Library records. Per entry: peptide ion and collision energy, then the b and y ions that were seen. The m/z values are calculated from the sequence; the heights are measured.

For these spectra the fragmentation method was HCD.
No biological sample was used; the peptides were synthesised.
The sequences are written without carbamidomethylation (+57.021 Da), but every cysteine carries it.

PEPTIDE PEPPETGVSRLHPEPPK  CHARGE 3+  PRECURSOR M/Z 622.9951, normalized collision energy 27
#1 [147.11, 5] (y1)
#2 [227.10, 25] (b2)
#3 [244.17, 4] (y2)
#4 [324.16, 1] (b3)
#5 [341.22, 26] (y3)
#6 [567.31, 3] (y5)
#7 [650.84, 30] (b12(2+))
#8 [659.37, 3] (y12(2+))
#9 [699.36, 3] (b13(2+))
#10 [763.88, 10] (b14(2+))
#11 [772.41, 14] (y14(2+))
#12 [812.41, 4] (b15(2+))
#13 [820.94, 100] (y15(2+))
#14 [885.46, 3] (y16(2+))
#15 [1300.66, 5] (b12)

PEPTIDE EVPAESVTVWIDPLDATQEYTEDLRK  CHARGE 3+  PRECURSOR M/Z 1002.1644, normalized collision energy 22
#1 [229.12, 14] (b2)
#2 [526.25, 5] (b5)
#3 [712.35, 5] (b7)
#4 [839.92, 14] (y14(2+))
#5 [897.43, 24] (y15(2+))
#6 [912.47, 14] (b9)
#7 [953.97, 29] (y16(2+))
#8 [1047.01, 100] (y17(2+))
#9 [1096.55, 24] (y18(2+))
#10 [1147.07, 62] (y19(2+))
#11 [1196.61, 14] (y20(2+))
#12 [1240.12, 19] (y21(2+))
#13 [1304.64, 10] (y22(2+))
#14 [1388.69, 29] (y24(2+))

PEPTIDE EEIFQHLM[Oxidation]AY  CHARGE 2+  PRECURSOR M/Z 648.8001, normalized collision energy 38
#1 [182.08, 100] (y1)
#2 [253.12, 31] (y2)
#3 [259.09, 87] (b2)
#4 [372.18, 8] (b3)
#5 [400.15, 12] (y3)
#6 [513.24, 5] (y4)
#7 [519.24, 3] (b4)
#8 [650.30, 26] (y5)
#9 [778.36, 4] (y6)
#10 [784.36, 8] (b6)
#11 [897.45, 7] (b7)
#12 [925.42, 18] (y7)
#13 [1038.51, 6] (y8)
#14 [1044.48, 4] (b8)

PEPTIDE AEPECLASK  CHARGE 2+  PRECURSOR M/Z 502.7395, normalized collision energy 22
#1 [201.09, 15] (b2)
#2 [402.70, 100] (y7(2+))
#3 [578.30, 1] (y5)
#4 [804.39, 30] (y7)

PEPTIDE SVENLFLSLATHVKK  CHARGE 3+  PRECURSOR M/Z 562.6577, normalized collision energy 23
#1 [187.11, 18] (b2)
#2 [316.15, 2] (b3)
#3 [442.27, 1] (y8(2+))
#4 [498.81, 3] (y9(2+))
#5 [543.28, 1] (b5)
#6 [572.35, 9] (y10(2+))
#7 [628.89, 4] (y11(2+))
#8 [685.91, 13] (y12(2+))
#9 [750.43, 100] (y13(2+))
#10 [799.97, 2] (y14(2+))
#11 [883.54, 2] (y8)